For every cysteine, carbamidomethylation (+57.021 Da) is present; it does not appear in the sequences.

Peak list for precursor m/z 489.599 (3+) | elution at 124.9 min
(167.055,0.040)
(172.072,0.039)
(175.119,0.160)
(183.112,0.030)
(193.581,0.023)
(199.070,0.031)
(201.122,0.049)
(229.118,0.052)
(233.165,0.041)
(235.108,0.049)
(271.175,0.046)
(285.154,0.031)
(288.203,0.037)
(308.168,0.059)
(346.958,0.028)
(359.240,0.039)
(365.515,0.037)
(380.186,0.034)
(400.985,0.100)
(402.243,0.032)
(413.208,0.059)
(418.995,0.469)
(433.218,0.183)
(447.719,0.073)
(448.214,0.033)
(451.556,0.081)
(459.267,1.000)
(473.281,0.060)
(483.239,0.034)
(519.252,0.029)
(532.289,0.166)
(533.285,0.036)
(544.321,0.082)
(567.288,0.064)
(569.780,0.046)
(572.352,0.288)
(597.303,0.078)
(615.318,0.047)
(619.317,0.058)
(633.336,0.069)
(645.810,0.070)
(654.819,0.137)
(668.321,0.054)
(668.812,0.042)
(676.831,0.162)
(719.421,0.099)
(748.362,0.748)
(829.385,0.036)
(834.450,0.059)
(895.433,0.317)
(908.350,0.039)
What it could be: {"RFEVTDFIGNIR": 0.99}
Elemental formula: C66H103N19O19
Calculated monoisotopic mass: 1465.7678 Da
Share of listed intensity explained: 62%
Cleavages seen: 9 of 11
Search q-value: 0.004
Protein: Lysine--tRNA ligase (lysS, O67258)
Position in protein: 43-54
Precursor neutral mass: 1465.775 Da
Peak labels: internal GN = 172.07; y1 = 175.12; internal VT-H2O = 183.11; internal VT = 201.12; internal EV = 229.12; y2-NH3 = 271.18; internal IGN = 285.15; y2 = 288.20; b5-H2O++ = 308.17; y3 = 402.24; b3 = 433.22; b7++ = 448.21; y4 = 459.27; b4 = 532.29; y5 = 572.35; b5-H2O = 615.32; b5 = 633.34; y6 = 719.42; b6 = 748.36; y7 = 834.45; b7 = 895.43

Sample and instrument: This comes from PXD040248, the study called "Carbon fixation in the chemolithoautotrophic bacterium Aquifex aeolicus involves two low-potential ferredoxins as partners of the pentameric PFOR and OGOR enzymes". The biological source of the sample is Aquifex aeolicus. Experimental condition: strain: VF5; material: cells; medium: SME mineral medium with H2/CO2 and thiosulfate; time: late exponential phase; extract: soluble fraction. Digestion enzyme: trypsin. The mass spectrometer used was Q Exactive, with HCD as the fragmentation method.